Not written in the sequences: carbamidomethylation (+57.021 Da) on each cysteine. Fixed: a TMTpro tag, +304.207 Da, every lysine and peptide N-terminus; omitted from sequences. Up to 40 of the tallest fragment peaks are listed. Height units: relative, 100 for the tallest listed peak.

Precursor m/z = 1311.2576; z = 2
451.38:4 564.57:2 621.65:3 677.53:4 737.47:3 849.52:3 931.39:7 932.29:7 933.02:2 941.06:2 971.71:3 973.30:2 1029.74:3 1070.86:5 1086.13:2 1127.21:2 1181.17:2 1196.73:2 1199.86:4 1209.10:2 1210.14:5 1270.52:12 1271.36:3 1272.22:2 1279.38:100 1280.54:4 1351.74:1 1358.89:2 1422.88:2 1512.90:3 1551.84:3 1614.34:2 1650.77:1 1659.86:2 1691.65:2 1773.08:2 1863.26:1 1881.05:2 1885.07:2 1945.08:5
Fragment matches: 451.38: y1, 677.53: y3, 849.52: y5, 1422.88: y10, 1551.84: y11, 1885.07: y14, 737.47: b1, 971.71: b3, 1070.86: b4, 1199.86: b5, 1512.90: b8, 1659.86: b9, 1773.08: b10, 1945.08: b12, 1029.74: b13²⁺, 1086.13: b14²⁺
ID: KAYVEANQM(ox)LGDLIK
Match confidence: 99%
Modified residues: oxidation on M9; Chemical formula: C99[13C]21H200N22[15N]6O33S; Intensity explained: 23%; Backbone bonds with an ion: 10 of 14; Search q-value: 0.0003

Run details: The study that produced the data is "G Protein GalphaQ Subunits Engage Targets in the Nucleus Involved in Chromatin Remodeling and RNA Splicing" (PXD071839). This sample is of Homo sapiens origin. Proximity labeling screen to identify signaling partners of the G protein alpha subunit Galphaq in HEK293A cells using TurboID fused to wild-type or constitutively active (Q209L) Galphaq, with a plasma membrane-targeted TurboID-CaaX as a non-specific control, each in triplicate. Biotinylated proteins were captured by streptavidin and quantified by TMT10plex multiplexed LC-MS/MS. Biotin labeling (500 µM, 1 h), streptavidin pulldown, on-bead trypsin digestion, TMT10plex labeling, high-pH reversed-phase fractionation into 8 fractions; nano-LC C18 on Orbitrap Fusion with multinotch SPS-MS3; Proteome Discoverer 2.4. Experimental condition: strain: HEK293A; material: cells; extract: streptavidin pulldown of biotinylated proteins; multiplexed conditions: Galphaq(Q209L)-TurboID, Galphaq(wild type)-TurboID, TurboID-CaaX control. The sample was digested using trypsin. Instrument and fragmentation method: Orbitrap Fusion, CID. The fragment scans are low resolution (about ±0.5 m/z).